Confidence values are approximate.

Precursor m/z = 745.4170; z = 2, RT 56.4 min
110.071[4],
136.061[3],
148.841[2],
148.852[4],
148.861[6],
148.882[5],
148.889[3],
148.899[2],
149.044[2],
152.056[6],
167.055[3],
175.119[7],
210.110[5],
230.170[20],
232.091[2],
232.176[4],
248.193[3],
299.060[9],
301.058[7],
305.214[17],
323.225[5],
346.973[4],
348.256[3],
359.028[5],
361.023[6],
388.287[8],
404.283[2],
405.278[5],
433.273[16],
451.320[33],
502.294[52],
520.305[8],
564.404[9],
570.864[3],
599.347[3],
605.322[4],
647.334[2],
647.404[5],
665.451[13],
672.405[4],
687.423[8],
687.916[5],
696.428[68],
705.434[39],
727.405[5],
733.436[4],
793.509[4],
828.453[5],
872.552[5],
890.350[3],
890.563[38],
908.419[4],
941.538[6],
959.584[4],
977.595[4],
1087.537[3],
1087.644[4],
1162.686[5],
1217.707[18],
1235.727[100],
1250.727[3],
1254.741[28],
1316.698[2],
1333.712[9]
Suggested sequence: [+304.2071]-QS[+79.9663]PQTLK[+304.2071]
Confidence: 0.99
Modified residues: a TMTpro tag on the N-terminus, phosphorylation on S2 and a TMTpro tag on K7; Formula: C50[13C]14H111N12[15N]4O21P; Share of listed intensity explained: 42%; Backbone bonds with an ion: 6 of 6; From protein: Serine/threonine-protein kinase VRK3 (Vrk3, Q8K3G5); Measured neutral mass: 1488.819 Da; Residues the ladder does not order: none
Assigned peaks: 305.214 -> tag ion, 405.278 -> a1, 433.273 -> b1, 451.320 -> y1, 502.294 -> b2-H3PO4, 564.404 -> y2, 599.347 -> b3-H3PO4, 665.451 -> y3, 696.428 -> precursor-H3PO4^2+, 727.405 -> b4-H3PO4, 793.509 -> y4, 828.453 -> b5-H3PO4, 872.552 -> y5-H2O, 890.563 -> y5, 908.419 -> b5-H2O, 941.538 -> b6-H3PO4, 959.584 -> y6-H3PO4

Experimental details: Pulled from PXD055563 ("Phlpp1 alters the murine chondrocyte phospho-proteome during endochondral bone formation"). Material from Mus musculus was analysed. Recorded for this sample: material: chondrocytes; extract: phosphopeptide enriched (Fe-NTA); fraction: 10. Protein digestion was performed with trypsin. Acquisition instrument: Orbitrap Fusion Lumos.